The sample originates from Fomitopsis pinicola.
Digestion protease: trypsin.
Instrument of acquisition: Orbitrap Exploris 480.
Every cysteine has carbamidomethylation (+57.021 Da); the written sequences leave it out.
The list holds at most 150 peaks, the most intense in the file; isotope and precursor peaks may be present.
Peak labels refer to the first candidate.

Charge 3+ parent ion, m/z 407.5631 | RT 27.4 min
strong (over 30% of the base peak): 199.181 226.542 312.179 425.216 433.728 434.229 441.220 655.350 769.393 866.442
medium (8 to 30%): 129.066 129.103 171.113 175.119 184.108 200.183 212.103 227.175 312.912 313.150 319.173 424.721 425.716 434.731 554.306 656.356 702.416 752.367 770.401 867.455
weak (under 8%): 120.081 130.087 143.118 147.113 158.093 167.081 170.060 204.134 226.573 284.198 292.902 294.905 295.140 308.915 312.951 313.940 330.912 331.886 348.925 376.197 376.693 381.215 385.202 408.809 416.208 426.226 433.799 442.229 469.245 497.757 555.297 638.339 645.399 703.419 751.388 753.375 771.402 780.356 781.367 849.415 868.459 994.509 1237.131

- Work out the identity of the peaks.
  y1 +R 175.119
y2 +H 312.179
y3 +E 441.220
y4 +L 554.306
y5 +T 655.350
y6 +N 769.393
y6(2+) 385.202
y7 +P 866.442
y7(2+) 433.728
y8(2+) +A 469.245
y9 +G 994.509
y9(2+) 497.757
b2 +LI 227.175
b3 +G 284.198
y1-17 158.093
y5-18(2+) 319.173
y6-18 751.388
y6-17 752.367
y6-18(2+) 376.197
y6-17(2+) 376.693
y7-17 849.415
y7-18(2+) 424.721
y7-17(2+) 425.216
a2 199.181
int(GA) 129.066
int(IG-28) 143.118
int(IG) 171.113
int(PN-28) 184.108
int(PN) 212.103
int(PNT-18) 295.140
int(PNT) 313.150
a2 13C 200.183
y7-17(2+) 13C 425.716
y7(2+) 13C 434.229
y7(2+) 13C2 434.731
y5 13C 656.356
y6-17 13C 753.375
y6 13C 770.401
y6 13C2 771.402

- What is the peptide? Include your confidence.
  LIGAPNTLEHR
Certainty: 0.99
Other candidates: none close

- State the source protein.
  Inorganic pyrophosphatase (DAEQUDRAFT_760929, A0A165UI80, Daedalea quercina), residues 9 to 19 (not unique: other genes encoding it, 1).